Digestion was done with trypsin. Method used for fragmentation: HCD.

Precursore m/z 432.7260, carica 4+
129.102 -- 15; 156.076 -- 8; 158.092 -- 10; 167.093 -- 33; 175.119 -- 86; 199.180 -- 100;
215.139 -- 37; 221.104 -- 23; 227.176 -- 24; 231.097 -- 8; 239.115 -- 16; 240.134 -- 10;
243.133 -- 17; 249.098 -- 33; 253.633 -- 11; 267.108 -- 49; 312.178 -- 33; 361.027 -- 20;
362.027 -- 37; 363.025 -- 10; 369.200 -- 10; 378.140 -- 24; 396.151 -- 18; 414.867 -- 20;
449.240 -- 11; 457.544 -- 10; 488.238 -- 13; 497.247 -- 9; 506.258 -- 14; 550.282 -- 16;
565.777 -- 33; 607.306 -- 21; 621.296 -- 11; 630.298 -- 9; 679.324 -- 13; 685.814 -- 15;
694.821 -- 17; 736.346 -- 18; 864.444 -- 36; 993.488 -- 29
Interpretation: ILLEEHEKETH(+57.02)HR
Posterior probability: 0.45
Other candidates: ILLEEHEKETHH(+57.02)R, 0.30
The site of the modification is ambiguous.
Annotation for the first candidate: y1-NH3 (158.092), y1 (175.119), a2 (199.180), internal LE-CO (215.139), b2 (227.176), internal ET (231.097), internal EH-CO (239.115), internal LE (243.133), internal EH-H2O (249.098), y3^2 (253.633), internal EH (267.108), y2 (312.178), internal EEH-H2O (378.140), internal EEH (396.151), y7-H2O^2 (488.238), y7^2 (497.247), y3 (506.258), y8^2 (565.777), y4 (607.306), y9-H2O^2 (621.296), y9^2 (630.298), y10-H2O^2 (685.814), y10^2 (694.821), y5 (736.346), b7 (864.444), y7 (993.488)